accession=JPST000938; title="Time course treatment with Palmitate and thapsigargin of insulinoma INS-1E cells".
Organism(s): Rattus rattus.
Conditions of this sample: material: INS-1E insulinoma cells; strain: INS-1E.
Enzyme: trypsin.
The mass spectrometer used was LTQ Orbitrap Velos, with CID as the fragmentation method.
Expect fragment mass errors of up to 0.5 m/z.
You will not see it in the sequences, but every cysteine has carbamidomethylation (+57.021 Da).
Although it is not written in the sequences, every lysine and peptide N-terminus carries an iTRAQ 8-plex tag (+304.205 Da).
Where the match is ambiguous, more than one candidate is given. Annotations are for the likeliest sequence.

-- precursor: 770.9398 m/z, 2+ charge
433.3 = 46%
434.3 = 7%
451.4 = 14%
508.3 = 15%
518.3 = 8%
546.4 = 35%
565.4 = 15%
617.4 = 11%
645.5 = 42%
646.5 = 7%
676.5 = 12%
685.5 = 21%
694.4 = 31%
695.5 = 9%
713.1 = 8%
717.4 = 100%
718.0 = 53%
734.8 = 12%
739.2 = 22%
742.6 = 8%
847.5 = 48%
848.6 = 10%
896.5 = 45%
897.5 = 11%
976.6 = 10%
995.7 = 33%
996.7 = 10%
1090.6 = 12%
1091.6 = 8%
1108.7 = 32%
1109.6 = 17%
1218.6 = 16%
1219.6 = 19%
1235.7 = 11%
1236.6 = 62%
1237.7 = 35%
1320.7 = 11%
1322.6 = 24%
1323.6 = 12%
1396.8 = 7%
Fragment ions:
b1	433.3
y1	451.4
a2	518.3
b2	546.4
y2	565.4
a3	617.4
b3	645.5
b3 13C	646.5
y3-H2O	676.5
y3	694.4
y3 13C	695.5
b5	847.5
b5 13C	848.6
y5	896.5
y5 13C	897.5
b6	976.6
y6	995.7
y6 13C	996.7
b7	1090.6
y7	1108.7
y7 13C	1109.6
Candidate: QLVSDENK
Confidence: very strong, 99%
Other possibilities: -
PTMs: only the fixed ones
Elemental formula: C52[13C]14H113N17[15N]2O22
Theoretical neutral mass: 1539.8718 Da
Precursor error: -4.4 ppm
Share of listed intensity explained: 50%
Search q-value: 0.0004
Order not fixed by the main ion series: S4-D5